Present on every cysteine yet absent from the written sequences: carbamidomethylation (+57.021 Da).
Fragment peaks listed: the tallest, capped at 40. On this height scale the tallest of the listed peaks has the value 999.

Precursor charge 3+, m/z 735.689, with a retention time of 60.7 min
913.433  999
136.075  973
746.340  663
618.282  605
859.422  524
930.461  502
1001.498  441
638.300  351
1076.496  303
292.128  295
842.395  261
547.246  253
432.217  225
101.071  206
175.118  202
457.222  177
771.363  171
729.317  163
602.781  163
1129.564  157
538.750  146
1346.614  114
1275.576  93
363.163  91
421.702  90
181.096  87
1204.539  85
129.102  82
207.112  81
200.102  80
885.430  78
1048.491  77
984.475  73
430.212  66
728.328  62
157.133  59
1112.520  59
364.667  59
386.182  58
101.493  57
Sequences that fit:
1. LREEQDAAYQAALQADQER | firm
Molecular formula: C91H145N29O35; Bonds covered: 12 of 18; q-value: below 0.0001; Species: Marchantia polymorpha; Residues whose order the peaks leave open: L1-D6, Q17-E18
Peak identities: 913.433 -> b8 | 136.075 -> Imm-Y | 746.340 -> y6 | 618.282 -> y5 | 859.422 -> y7 | 930.461 -> y8 | 1001.498 -> y9 | 638.300 -> b11(2+) | 1076.496 -> b9 | 292.128 -> YQ internal | 842.395 -> b7 | 547.246 -> y4 | 432.217 -> y3 | 101.071 -> Imm-Q | 175.118 -> y1 | 457.222 -> b8(2+) | 771.363 -> b6 | 729.317 -> y6-17 | 602.781 -> b10(2+) | 1129.564 -> y10 | 538.750 -> b9(2+) | 1346.614 -> b12 | 363.163 -> AYQ internal | 421.702 -> b7(2+) | 200.102 -> QA internal | 984.475 -> y9-17 | 430.212 -> y7(2+) | 728.328 -> y6-18 | 1112.520 -> y10-17 | 364.667 -> y6-18(2+) | 386.182 -> b6(2+)

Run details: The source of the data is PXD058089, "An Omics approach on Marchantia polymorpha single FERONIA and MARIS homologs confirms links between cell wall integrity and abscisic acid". Organism(s): Marchantia polymorpha. Sample details: run type: fraction series; material: thallus with rhizoids; pooled conditions: Tak-1, Tak-2, Mpfer-1, Mpmri-1; extract: strong cation exchange fractionation; fraction: SCX fraction 8. Peptides were produced with trypsin as the protease. Instrument: Q Exactive Plus, HCD.